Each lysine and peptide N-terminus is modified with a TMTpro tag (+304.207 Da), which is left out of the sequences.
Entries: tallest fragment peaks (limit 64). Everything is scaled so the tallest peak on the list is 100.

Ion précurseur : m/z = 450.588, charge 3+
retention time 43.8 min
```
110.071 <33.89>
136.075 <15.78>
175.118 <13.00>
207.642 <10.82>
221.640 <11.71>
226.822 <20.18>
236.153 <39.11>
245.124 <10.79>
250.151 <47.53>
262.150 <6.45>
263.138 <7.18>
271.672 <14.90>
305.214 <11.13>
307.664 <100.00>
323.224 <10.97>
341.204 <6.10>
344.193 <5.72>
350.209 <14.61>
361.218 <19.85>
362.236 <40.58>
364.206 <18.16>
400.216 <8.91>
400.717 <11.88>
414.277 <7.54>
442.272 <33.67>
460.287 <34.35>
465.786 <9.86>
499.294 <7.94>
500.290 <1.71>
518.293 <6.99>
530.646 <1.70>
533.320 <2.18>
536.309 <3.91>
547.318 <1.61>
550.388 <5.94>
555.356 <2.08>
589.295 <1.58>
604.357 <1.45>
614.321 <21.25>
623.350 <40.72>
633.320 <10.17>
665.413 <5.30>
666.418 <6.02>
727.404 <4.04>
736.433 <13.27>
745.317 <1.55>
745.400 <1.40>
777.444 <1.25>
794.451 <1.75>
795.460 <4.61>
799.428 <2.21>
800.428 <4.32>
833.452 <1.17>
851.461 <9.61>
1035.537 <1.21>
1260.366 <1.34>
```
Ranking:
- GHDLYVVSR, probability 0.99
Modifications: only the fixed ones
Calculated monoisotopic mass: 1348.7424 Da
Intensity explained: 69%
Bond coverage: 8 of 8
From protein: Cell division inhibitor SULA (sulA, Q6ML18)
Taxon: Bdellovibrio bacteriovorus
Order not shown by the fragments: none
Peak identities:
- immonium H, 110.071
- immonium Y, 136.075
- y1+, 175.118
- y4-H2O++, 221.640
- y2-NH3+, 245.124
- b2++, 250.151
- y2+, 262.150
- internal YV, 263.138
- tag ion, 305.214
- b3++, 307.664
- y3-NH3+, 344.193
- y3+, 361.218
- b1+, 362.236
- b4++, 364.206
- y4-H2O+, 442.272
- y4+, 460.287
- b2+, 499.294
- b3+, 614.321
- y5+, 623.350
- b4+, 727.404
- y6+, 736.433
- y7-H2O+, 833.452
- y7+, 851.461

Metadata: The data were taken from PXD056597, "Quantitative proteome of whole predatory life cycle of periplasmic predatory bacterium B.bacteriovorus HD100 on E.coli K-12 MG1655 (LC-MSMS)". Organism of origin: Bdellovibrio bacteriovorus HD100. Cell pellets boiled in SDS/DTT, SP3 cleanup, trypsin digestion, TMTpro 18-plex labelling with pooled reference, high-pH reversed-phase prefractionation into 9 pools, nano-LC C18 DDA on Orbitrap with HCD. Experimental condition: strain: HD100 and K-12 MG1655; material: cell pellet; genotype: wild type; medium: Ca/HEPES buffer. For digestion, trypsin was used. Spectra from Orbitrap Fusion Lumos.